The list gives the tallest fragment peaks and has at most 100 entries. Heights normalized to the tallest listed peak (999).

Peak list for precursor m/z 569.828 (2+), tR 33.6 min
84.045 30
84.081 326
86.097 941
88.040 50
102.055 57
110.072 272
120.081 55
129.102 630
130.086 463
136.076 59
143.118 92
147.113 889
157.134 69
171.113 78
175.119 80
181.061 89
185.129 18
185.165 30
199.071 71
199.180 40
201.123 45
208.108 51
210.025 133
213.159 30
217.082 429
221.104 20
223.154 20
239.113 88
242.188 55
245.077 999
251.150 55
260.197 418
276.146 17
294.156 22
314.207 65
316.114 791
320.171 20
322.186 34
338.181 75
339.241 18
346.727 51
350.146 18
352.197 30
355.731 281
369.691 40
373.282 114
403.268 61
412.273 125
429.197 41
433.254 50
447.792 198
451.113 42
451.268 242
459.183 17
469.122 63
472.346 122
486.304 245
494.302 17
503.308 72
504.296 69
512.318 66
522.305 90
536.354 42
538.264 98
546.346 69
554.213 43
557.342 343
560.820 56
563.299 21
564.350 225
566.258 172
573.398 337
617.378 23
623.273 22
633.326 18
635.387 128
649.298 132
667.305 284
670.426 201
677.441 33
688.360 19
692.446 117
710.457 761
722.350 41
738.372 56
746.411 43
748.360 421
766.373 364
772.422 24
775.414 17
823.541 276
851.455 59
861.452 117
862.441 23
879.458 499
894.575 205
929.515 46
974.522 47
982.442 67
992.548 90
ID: DEALHTVIIK
Est. probability: 99%
Mods: none; Bonds covered: 9 of 9; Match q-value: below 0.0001; Source protein: FAD-binding FR-type domain-containing protein (SMACR_04045, A0A8S8ZZK2); Position in protein: 43-52; Residues whose order the peaks leave open: none
Ions assigned:
84.045	immonium E-H2O
84.081	immonium K-NH3
86.097	immonium L/I
88.040	a1
102.055	immonium E
110.072	immonium H
129.102	y1-H2O
130.086	y1-NH3
147.113	y1
157.134	int. AL-CO
185.129	int. AL
185.165	int. VI-CO
201.123	int. TV
213.159	int. VI
217.082	a2
221.104	int. HT-H2O
223.154	int. LH-CO
239.113	int. HT
242.188	y2-H2O
245.077	b2
251.150	int. LH
260.197	y2
314.207	int. TVI
316.114	b3
320.171	int. HTV-H2O
322.186	int. ALH
338.181	int. HTV
346.727	y6-H2O^2
352.197	int. LHT
355.731	y6^2
373.282	y3
403.268	y7-H2O^2
412.273	y7^2
429.197	b4
447.792	y8^2
451.268	int. LHTV
472.346	y4
503.308	y9-H2O^2
512.318	y9^2
538.264	a5
560.820	p-H2O^2
566.258	b5
573.398	y5
649.298	b6-H2O
667.305	b6
692.446	y6-H2O
710.457	y6
748.360	b7-H2O
766.373	b7
823.541	y7
861.452	b8-H2O
879.458	b8
894.575	y8
974.522	b9-H2O
992.548	b9

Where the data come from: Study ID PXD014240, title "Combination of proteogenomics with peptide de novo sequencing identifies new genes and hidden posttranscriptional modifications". The sample was prepared from Sordaria macrospora. Recorded for this sample: strain: R19027 (wild type); genotype: wild type; genome: PRJNA391581; material: mycelium; time: 7 days; medium: BMM liquid medium; method: trypsin digestion, pH 8. Proteolysis was carried out with trypsin.